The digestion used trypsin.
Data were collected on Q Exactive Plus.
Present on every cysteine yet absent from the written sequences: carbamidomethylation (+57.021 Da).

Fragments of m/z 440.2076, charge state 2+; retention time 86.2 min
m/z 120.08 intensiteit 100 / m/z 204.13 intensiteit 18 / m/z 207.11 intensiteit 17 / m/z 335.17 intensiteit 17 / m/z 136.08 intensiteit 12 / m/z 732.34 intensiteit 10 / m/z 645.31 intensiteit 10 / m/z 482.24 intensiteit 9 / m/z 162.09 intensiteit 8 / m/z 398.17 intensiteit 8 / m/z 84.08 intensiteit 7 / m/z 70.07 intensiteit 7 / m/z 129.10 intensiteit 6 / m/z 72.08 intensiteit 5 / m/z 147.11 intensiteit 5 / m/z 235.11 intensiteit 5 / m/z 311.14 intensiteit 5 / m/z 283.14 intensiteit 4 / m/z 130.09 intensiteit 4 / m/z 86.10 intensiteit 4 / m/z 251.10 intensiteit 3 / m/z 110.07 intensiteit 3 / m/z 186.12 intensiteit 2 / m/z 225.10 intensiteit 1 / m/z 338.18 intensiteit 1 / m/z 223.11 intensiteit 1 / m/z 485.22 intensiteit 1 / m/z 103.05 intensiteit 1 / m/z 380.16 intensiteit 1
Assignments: 84.08 immonium K-NH3 | 120.08 immonium F | 129.10 y1-H2O | 130.09 y1-NH3 | 136.08 immonium Y | 147.11 y1 | 186.12 y2-H2O | 204.13 y2 | 207.11 a2 | 223.11 int SY-CO | 235.11 b2 | 251.10 int SY | 283.14 int YF-CO | 311.14 int YF | 335.17 y3 | 380.16 b3-H2O | 398.17 b3 | 482.24 y4 | 645.31 y5 | 732.34 y6
Putative IDs: {"FSYFMGK": "secure"}
Mods: none; Elemental formula: C43H58N8O10S; Matched intensity: 88%